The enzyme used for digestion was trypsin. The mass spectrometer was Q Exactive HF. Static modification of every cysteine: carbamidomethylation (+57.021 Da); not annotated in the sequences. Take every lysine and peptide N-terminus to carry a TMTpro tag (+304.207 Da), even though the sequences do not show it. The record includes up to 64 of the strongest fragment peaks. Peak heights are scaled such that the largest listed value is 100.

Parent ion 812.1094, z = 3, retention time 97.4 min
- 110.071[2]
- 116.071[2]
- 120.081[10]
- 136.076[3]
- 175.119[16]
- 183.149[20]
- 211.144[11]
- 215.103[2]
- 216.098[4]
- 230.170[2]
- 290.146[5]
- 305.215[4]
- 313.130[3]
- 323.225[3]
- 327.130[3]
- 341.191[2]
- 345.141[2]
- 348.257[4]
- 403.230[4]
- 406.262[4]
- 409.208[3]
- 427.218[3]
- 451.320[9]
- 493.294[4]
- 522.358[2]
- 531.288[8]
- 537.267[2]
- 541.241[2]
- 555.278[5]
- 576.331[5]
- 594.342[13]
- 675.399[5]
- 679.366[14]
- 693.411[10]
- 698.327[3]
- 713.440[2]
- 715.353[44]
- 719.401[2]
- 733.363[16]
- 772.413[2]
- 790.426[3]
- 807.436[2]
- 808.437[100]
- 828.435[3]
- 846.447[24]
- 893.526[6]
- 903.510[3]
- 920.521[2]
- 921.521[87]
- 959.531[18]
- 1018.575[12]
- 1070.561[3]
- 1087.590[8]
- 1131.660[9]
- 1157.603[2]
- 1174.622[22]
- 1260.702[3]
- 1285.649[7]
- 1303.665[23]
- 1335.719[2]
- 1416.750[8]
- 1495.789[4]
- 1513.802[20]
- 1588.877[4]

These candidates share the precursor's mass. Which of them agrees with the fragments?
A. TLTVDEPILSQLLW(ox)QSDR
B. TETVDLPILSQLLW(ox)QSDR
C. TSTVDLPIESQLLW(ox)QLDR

The answer is C, TSTVDLPIESQLLW(ox)QLDR. b and y ion matches: 3 for A, 3 for B and 22 for C.

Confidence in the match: probable, 90%
Peak identities: y1 175.119 | int LP-CO 183.149 | int LP 211.144 | int VD 215.103 | int SQ 216.098 | y2 290.146 | tag ion 305.215 | int ESQ-H2O 327.130 | int ESQ 345.141 | y3 403.230 | b1 406.262 | int PIES 427.218 | b2 493.294 | y4 531.288 | int PIESQ 555.278 | b3-H2O 576.331 | b3 594.342 | b4-H2O 675.399 | b4 693.411 | y5-H2O 715.353 | y5 733.363 | b5-H2O 790.426 | b5 808.437 | y6-H2O 828.435 | y6 846.447 | a6 893.526 | b6-H2O 903.510 | b6 921.521 | y7 959.531 | b7 1018.575 | y8-NH3 1070.561 | y8 1087.590 | b8 1131.660 | y9-NH3 1157.603 | y9 1174.622 | b9 1260.702 | y10-H2O 1285.649 | y10 1303.665 | y11 1416.750 | y12-H2O 1495.789 | y12 1513.802 | b12 1588.877